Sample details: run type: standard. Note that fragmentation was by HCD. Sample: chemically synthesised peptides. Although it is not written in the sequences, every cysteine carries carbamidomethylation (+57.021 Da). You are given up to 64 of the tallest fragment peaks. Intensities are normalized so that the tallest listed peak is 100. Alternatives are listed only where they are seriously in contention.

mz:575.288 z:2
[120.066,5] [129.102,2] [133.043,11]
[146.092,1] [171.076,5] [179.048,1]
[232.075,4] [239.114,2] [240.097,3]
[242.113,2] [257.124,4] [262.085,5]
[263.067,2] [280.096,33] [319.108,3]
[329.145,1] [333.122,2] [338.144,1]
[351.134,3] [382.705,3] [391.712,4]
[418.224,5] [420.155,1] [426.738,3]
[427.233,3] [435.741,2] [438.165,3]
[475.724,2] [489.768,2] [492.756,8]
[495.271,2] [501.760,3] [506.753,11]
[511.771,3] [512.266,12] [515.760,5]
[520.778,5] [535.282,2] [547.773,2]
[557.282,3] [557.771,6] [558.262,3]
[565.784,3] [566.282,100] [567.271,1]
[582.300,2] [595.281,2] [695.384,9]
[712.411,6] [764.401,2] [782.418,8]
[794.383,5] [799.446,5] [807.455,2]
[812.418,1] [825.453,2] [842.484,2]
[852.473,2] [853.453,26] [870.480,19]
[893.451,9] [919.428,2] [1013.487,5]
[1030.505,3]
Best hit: QQVRSISACT (99%)
Intensity explained: 78%; Backbone bonds with an ion: 6 of 9; Measured neutral mass: 1148.561 Da
Marked peaks: 120.07 -> y1; 133.04 -> C(cam) immonium; 232.08 -> int. AC; 239.11 -> b2-H2O; 240.10 -> b2-NH3; 257.12 -> b2; 262.09 -> y2-H2O; 280.10 -> y2; 319.11 -> int. SAC; 333.12 -> y3-H2O; 351.13 -> y3; 391.71 -> b7-NH3²⁺; 420.16 -> y4-H2O; 426.74 -> b8-H2O²⁺; 427.23 -> b8-NH3²⁺; 435.74 -> b8²⁺; 438.17 -> y4; 495.27 -> b4-NH3; 506.75 -> b9-H2O²⁺; 515.76 -> b9²⁺; 566.28 -> precursor-H2O²⁺; 582.30 -> b5-NH3; 695.38 -> b6-NH3; 712.41 -> b6; 782.42 -> b7-NH3; 794.38 -> y7; 799.45 -> b7; 842.48 -> a8; 852.47 -> b8-H2O; 853.45 -> b8-NH3; 870.48 -> b8; 893.45 -> y8; 1013.49 -> b9-NH3; 1030.51 -> b9